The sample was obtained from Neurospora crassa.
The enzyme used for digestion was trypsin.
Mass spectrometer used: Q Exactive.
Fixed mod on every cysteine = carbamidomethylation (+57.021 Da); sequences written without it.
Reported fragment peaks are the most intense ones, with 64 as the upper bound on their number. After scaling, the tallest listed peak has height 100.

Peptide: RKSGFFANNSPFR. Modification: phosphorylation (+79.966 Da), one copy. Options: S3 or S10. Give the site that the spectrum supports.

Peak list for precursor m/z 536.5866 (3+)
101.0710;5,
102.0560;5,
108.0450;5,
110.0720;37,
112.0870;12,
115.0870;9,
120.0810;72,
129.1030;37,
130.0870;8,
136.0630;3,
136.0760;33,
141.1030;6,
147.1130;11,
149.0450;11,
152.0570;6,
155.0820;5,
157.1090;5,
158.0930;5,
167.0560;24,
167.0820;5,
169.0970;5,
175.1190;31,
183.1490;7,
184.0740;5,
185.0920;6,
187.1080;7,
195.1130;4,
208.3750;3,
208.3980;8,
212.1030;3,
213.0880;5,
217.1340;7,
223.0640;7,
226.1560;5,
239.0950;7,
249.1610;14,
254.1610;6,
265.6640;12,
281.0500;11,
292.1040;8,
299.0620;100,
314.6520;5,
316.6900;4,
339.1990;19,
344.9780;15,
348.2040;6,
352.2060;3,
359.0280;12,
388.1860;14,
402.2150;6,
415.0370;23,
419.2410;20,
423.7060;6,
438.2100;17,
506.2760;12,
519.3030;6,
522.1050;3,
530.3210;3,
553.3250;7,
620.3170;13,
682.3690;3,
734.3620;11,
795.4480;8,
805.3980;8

So it is S3: RKS[Phospho]GFFANNSPFR. A fit to y4 at 506.2760, y5 at 620.3170 and y6 at 734.3620 is obtained with S3 and not with S10.

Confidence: 99%
Marked peaks:
175.12,y1 +R
419.24,y3 +PF
506.28,y4 +S
620.32,y5 +N
734.36,y6 +N
805.40,y7 +A
157.11,y1-H2O
158.09,y1-NH3
402.22,y3-NH3
112.09,Imm-R-NH3
120.08,Imm-F